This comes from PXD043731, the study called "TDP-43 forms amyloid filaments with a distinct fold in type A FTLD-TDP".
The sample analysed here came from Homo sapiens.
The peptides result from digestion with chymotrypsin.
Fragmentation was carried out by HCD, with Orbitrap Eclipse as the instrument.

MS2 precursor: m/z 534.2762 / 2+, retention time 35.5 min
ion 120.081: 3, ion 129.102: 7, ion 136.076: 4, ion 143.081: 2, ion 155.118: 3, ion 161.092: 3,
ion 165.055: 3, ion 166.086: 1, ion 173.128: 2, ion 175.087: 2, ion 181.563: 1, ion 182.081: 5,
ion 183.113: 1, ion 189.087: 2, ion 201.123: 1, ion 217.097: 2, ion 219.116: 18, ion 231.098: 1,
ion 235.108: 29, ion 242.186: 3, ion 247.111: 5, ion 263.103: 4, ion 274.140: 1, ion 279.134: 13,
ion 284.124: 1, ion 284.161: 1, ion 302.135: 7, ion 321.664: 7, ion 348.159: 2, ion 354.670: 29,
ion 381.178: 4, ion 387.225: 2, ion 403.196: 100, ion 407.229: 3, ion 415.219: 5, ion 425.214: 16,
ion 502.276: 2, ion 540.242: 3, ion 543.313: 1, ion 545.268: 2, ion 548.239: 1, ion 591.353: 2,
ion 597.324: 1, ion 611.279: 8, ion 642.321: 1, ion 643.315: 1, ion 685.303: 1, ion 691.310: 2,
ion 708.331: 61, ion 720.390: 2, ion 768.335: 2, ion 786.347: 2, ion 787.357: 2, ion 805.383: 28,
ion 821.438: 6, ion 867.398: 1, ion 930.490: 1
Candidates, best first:
1. M(ox)VTEALKPY (prob. 0.90)
Modified residues: oxidation on M1; Formula: C48H78N10O15S; Monoisotopic mass: 1066.5369 Da; Share of listed intensity explained: 16%; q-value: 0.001; Taxon: Homo sapiens; Measured neutral mass: 1066.538 Da; Residues the ladder does not order: M1-V2
Labelled peaks: 136.076: immonium Y, 182.081: y1, 183.113: b2-CH4SO, 219.116: a2, 247.111: b2, 279.134: y2, 284.161: b3-CH4SO, 348.159: b3, 407.229: y3, 502.276: precursor-CH4SO^2+, 548.239: b5, 591.353: y5, 597.324: b6-CH4SO, 643.315: b6-H2O, 720.390: y6, 821.438: y7